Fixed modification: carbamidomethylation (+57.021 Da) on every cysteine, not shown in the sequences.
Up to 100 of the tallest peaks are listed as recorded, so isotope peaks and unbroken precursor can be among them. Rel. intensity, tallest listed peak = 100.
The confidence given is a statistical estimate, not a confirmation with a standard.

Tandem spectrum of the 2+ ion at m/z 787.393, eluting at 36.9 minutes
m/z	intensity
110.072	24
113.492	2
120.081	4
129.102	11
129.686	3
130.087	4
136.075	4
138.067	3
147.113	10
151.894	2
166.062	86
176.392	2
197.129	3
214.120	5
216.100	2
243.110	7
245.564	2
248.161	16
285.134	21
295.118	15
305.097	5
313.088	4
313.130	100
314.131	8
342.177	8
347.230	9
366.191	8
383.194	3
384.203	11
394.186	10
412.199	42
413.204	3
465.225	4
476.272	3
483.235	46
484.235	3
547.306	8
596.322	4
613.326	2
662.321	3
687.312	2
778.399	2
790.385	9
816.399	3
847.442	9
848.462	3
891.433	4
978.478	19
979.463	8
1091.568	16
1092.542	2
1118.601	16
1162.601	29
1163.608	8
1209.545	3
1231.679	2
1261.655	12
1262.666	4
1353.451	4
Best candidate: (+27.99)-HFVALSTNEAEVTK, good, 90%
Modified residues: formylation on the N-terminus | Chemical formula: C69H108N18O24 | Theoretical neutral mass: 1572.7784 Da | Intensity explained: 83% | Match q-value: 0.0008 | Organism: Sordaria macrospora | Neutral mass: 1572.771 Da
Explained peaks:
110.072 immonium H
120.081 immonium F
129.102 y1-H2O+
130.087 y1-NH3+
138.067 a1+
147.113 y1+
166.062 b1+
216.100 int(TN)
248.161 y2+
285.134 a2+
295.118 b2-H2O+
313.130 b2+
314.131 b2+ M+1
347.230 y3+
384.203 a3+
394.186 b3-H2O+
412.199 b3+
413.204 b3+ M+1
465.225 b4-H2O+
476.272 y4+
483.235 b4+
484.235 b4+ M+1
547.306 y5+
596.322 b5+
778.399 precursor-H2O++
790.385 y7+
891.433 y8+
978.478 y9+
1091.568 y10+
1162.601 y11+
1163.608 y11+ M+1
1209.545 b11-H2O+
1261.655 y12+
1262.666 y12+ M+1

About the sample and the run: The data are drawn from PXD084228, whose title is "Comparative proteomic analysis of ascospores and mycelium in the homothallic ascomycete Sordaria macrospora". The sample was sourced from Sordaria macrospora. Experimental condition: genotype: wild type; medium: SWG medium. Digestion: trypsin. Mass spectrometer: Q Exactive HF. Fragmentation method: HCD.